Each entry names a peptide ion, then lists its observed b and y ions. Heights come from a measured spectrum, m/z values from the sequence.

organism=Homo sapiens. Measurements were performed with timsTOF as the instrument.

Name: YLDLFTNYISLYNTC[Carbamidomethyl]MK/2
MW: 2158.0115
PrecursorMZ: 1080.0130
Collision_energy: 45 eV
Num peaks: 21
392.182 34 b3
438.184 90 y3
505.266 60 b4
539.232 54 y4
652.334 63 b5
653.275 54 y5
753.382 85 b6
816.338 46 y6
867.425 28 b7
929.422 52 y7
1016.454 73 y8
1030.488 68 b8
1129.538 58 y9
1143.572 87 b9
1230.604 37 b10
1292.601 45 y10
1343.688 100 b11
1406.644 26 y11
1507.692 40 y12
1620.794 23 b13
1654.760 37 y13

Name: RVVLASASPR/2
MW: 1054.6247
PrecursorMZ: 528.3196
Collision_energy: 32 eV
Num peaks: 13
355.245 51 b3
430.241 63 y4
468.329 97 b4
517.273 83 y5
539.366 82 b5
588.310 48 y6
626.398 58 b6
697.436 60 b7
701.394 65 y7
784.468 100 b8
800.462 88 y8
881.520 81 b9
899.531 47 y9

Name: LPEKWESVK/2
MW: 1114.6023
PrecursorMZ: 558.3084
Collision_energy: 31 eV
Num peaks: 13
211.144 30 b2
246.181 50 y2
333.213 66 y3
340.187 40 b3
462.256 53 y4
648.335 56 y5
654.361 24 b5
776.430 74 y6
783.404 33 b6
870.436 46 b7
905.473 15 y7
969.504 25 b8
1002.525 100 y8